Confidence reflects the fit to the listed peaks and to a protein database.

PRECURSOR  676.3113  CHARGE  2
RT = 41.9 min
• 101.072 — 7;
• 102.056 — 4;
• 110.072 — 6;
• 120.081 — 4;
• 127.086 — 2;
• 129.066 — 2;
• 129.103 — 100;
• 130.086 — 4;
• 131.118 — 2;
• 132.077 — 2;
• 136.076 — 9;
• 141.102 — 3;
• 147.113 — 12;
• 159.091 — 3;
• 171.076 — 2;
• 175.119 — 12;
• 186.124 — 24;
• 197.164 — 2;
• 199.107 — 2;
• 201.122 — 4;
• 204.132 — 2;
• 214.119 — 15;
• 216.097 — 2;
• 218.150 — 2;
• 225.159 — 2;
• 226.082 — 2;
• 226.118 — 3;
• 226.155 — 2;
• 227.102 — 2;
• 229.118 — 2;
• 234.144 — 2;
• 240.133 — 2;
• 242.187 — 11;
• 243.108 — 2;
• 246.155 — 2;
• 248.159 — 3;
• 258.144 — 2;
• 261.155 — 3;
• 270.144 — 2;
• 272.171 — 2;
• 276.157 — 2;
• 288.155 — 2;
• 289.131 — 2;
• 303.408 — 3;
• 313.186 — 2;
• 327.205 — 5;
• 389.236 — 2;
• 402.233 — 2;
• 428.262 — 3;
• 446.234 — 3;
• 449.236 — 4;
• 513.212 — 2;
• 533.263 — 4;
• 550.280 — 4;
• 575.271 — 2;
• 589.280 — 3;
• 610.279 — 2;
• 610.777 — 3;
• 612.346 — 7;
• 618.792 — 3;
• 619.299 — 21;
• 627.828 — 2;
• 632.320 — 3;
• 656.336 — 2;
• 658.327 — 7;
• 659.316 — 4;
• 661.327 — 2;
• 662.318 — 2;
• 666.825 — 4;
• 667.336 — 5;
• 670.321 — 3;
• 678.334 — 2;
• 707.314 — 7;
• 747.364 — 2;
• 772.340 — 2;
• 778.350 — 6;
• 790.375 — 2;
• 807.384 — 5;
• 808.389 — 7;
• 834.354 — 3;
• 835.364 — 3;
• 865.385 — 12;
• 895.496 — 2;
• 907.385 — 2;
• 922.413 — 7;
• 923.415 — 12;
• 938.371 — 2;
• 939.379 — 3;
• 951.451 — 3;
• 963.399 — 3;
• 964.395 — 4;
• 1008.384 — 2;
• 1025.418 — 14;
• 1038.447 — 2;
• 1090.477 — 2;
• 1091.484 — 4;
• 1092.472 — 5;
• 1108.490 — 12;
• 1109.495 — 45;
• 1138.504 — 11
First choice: NVLC[+57.0215]SAC[+71.0371]SGQGGK
Match confidence: 0.90
Elemental formula: C52H90N18O20S2; Calculated monoisotopic mass: 1350.6020 Da; Error: +4.5 ppm; Matched intensity: 46%; Bond coverage: 12 of 12; Protein match: DnaJ homolog subfamily A member 2 (DNAJA2, O60884); Residues: 140-152; Species: Homo sapiens; Observed mass: 1350.608 Da; Order not shown by the fragments: none
Peak assignments:
101.072,immonium Q
129.103,y1-H2O
130.086,y1-NH3
147.113,y1
186.124,a2
204.132,y2
214.119,b2
243.108,int. GQG
261.155,y3
327.205,b3
446.234,y5
513.212,y10²⁺
533.263,y6
610.279,y12-H2O²⁺
610.777,y12-NH3²⁺
619.299,y12²⁺
707.314,y7
778.350,y8
865.385,y9
963.399,b9
1008.384,y10-NH3
1025.418,y10
1138.504,y11

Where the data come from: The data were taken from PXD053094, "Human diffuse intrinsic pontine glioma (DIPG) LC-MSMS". Sample origin: Homo sapiens. Recorded for this sample: material: anti-Flag immunoprecipitate from whole-cell lysate; extract: Flag affinity pull-down, SDS-PAGE gel bands. Enzyme: trypsin. Acquired on Q Exactive HF with HCD.